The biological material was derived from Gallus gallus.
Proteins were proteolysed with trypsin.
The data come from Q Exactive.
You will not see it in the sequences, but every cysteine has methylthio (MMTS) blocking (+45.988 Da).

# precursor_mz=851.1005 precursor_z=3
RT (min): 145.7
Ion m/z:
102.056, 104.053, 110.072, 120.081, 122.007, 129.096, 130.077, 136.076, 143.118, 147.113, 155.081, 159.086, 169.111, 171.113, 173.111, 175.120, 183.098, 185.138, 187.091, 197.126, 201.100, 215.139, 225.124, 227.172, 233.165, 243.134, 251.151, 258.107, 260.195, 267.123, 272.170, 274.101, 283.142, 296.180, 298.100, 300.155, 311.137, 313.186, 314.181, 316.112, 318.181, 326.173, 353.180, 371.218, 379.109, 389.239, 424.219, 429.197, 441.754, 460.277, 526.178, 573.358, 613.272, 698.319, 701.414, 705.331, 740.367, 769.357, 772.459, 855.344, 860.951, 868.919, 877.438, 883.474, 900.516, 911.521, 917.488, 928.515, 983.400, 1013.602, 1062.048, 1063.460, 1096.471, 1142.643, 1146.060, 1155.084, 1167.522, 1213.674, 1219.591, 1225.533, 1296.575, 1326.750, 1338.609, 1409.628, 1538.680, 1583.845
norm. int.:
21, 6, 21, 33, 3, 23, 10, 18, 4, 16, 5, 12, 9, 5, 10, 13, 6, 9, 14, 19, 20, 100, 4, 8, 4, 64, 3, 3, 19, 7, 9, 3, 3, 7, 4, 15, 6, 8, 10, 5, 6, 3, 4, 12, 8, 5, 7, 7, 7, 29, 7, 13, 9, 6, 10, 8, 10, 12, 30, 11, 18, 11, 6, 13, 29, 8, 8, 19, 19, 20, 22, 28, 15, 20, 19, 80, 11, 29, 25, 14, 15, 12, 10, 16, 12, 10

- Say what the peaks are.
  147.113 y1 +K, 260.195 y2 +L, 389.239 y3 +E, 460.277 y4 +A, 573.358 y5 +I, 701.414 y6 +Q, 772.459 y7 +A, 900.516 y8 +Q, 1013.602 y9 +L, 1142.643 y10 +E, 1213.674 y11 +A, 1326.750 y12 +I, 1583.845 y14 +EQ, 860.951 y15++ +H, 1062.048 y19++, 1155.084 y21++ +GE, 1219.591 y22++ +E, 243.134 b2 +LE, 300.155 b3 +G, 429.197 b4 +E, 1225.533 b11, 613.272 b11++, 1338.609 b12 +I, 1409.628 b13 +A, 705.331 b13++, 1538.680 b14 +E, 883.474 y8-NH3, 441.754 y8-H2O++, 1146.060 y21-H2O++, 225.124 b2-H2O, 215.139 a2, 251.151 int. LH, 258.107 int. EQ, 274.101 int. GES, 298.100 int. EGE-H2O, 313.186 int. QIA, 316.112 int. EGE, 102.056 E immonium, 110.072 H immonium

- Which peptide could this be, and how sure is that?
  LEGESSDLHEQIAELQAQIAELK [0.99]

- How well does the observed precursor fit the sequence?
  Theoretical m/z = 851.1011, thus error = -0.6 ppm.

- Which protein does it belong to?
  Myosin-11 (MYH11, P10587), residues 1066 to 1088.

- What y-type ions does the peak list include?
  y1, y2, y3, y4, y5, y6, y7, y8, y9, y10, y11, y12, y14, y15, y19, y21 and y22.